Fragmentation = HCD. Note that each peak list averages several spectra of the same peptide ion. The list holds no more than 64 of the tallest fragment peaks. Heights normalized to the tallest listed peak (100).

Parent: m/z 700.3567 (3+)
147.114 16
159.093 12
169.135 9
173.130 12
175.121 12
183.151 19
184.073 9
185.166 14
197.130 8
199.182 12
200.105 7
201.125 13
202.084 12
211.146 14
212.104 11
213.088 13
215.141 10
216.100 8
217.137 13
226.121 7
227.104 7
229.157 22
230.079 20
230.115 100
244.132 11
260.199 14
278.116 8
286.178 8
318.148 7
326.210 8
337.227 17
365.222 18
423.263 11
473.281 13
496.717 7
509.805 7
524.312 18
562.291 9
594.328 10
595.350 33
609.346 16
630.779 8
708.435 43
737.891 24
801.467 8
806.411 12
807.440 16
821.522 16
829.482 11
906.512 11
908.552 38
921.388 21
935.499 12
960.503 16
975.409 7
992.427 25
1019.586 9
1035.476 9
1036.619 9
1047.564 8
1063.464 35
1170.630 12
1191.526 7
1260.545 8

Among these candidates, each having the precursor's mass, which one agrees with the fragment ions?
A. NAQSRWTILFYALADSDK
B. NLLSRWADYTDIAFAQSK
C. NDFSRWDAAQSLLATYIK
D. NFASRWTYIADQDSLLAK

The peptide is NDFSRWDAAQSLLATYIK (C).

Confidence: near certain
Ions assigned:
147.114 y1
159.093 imm(W)
173.130 int. SL-28
200.105 int. AQ
201.125 int. SL
202.084 a2
216.100 int. QS
230.079 b2
260.199 y2
286.178 int. LAT
423.263 y3
496.717 b8^2+
509.805 y9-18^2+
524.312 y4
595.350 y5
630.779 b11-18^2+
708.435 y6
821.522 y7
908.552 y8
921.388 b7
935.499 y16^2+
975.409 b8-17
992.427 b8
1019.586 y9-17
1035.476 a9
1036.619 y9
1063.464 b9
1191.526 b10
1260.545 b11-18